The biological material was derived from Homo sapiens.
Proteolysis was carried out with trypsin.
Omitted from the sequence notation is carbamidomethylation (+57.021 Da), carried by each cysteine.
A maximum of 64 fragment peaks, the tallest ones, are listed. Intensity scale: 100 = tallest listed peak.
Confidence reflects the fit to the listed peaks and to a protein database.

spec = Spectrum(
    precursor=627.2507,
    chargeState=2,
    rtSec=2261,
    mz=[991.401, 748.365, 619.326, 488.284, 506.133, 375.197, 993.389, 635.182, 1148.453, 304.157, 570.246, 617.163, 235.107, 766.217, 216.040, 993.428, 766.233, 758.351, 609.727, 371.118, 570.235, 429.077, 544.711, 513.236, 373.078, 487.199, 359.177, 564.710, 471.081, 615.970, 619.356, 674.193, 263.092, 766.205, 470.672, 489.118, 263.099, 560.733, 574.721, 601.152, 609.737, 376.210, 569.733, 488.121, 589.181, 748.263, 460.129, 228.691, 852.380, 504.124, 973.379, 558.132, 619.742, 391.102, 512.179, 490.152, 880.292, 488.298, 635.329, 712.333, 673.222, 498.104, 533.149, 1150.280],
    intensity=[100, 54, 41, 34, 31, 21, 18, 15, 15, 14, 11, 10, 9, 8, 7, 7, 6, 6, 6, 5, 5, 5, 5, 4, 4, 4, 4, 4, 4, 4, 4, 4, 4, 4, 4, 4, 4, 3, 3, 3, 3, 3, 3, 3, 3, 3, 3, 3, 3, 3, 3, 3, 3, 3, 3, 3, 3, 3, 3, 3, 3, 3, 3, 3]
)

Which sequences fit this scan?
DFY[+79.9663]EMLAER
Certainty: confident
Other possibilities: none close

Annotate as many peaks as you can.
ion	m/z
y2	304.16
y3	375.20
y4	488.28
y5	619.33
y6	748.37
y7	991.40
y8++	569.73
b2	263.10
b3	506.13
b4	635.18
b5	766.22
y7-H2O	973.38
y7-H2O++	487.20
y8-H2O++	560.73
b3-H2O	488.12
b4-H2O	617.16
a2	235.11
int(Y[+79.9663]E)	373.08
int(Y[+79.9663]EM)	504.12
immonium Y(ph)	216.04

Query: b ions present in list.
b2, b3, b4 and b5.

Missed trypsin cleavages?
No missed sites.

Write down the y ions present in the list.
y2, y3, y4, y5, y6, y7 and y8.